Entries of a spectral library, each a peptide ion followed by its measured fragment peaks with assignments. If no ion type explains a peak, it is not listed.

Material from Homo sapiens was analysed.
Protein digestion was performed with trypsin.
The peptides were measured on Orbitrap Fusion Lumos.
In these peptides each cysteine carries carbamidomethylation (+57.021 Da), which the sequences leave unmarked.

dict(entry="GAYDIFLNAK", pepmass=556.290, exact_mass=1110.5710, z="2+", peaks=[(120.0800, 6.6, "imm(F)"), (129.0649, 7.7, "b2"), (129.1014, 8.9, "y1-H2O"), (130.0855, 2.9, "y1-NH3"), (136.0749, 100.0, "imm(Y)"), (147.1119, 8.7, "y1"), (201.1227, 5.5, "y2-NH3"), (218.1488, 8.6, "y2"), (228.1351, 2.6, "LN internal"), (229.1177, 5.2, "DI internal"), (233.1637, 4.5, "IF-CO internal"), (251.1019, 7.9, "YD-CO internal"), (261.1594, 6.9, "IF internal"), (279.0969, 28.9, "YD internal"), (292.1291, 6.3, "b3"), (299.1724, 2.4, "LNA internal"), (315.1644, 5.1, "y3-NH3"), (332.1926, 21.1, "y3"), (375.2016, 7.0, "FLN internal"), (376.1861, 6.5, "DIF internal"), (392.1826, 3.5, "YDI internal"), (407.1556, 10.9, "b4"), (445.2762, 16.2, "y4"), (575.3235, 2.7, "y5-NH3"), (592.3444, 53.1, "y5"), (705.4290, 36.0, "y6"), (820.4548, 46.1, "y7"), (983.5157, 16.5, "y8")])
Confidence in the match: confident